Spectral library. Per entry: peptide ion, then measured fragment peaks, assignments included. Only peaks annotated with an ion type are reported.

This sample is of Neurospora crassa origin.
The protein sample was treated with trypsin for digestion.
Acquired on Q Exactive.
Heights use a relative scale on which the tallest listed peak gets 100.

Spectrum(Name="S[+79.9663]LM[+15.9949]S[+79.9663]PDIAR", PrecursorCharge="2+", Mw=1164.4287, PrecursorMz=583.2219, mz_values=[112.087,158.093,175.119,183.113,246.156,253.095,320.676,330.148,359.241,394.194,474.269,571.321,640.342,738.321,787.381], intensity_values=[9.1,12.8,60.1,16.7,38.3,9.7,11.1,32.7,57.1,12.6,17.3,90.7,100.0,10.9,13.5], assignment=["immonium R-NH3","y1-NH3","y1","b2-H3PO4","y2","a2","y6-H3PO4²⁺","b3-H3PO4","y3","y7-H3PO4²⁺","y4","y5","y6-H3PO4","y6","y7-H3PO4"])
Posterior probability: 99%

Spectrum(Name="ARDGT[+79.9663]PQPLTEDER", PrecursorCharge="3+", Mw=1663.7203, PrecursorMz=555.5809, mz_values=[102.056,112.088,157.110,158.093,175.119,290.645,304.162,354.674,483.231,649.279,708.341,762.365,859.416], intensity_values=[15.2,15.2,6.6,12.2,55.5,25.0,71.4,27.9,100.0,43.2,22.2,12.0,69.9], assignment=["immonium E","immonium R-NH3","y1-H2O","y1-NH3","y1","b6-H3PO4²⁺","y2","b7-H3PO4²⁺","b5-H3PO4","y5","b7-H3PO4","y6","y7"])
Posterior probability: 99%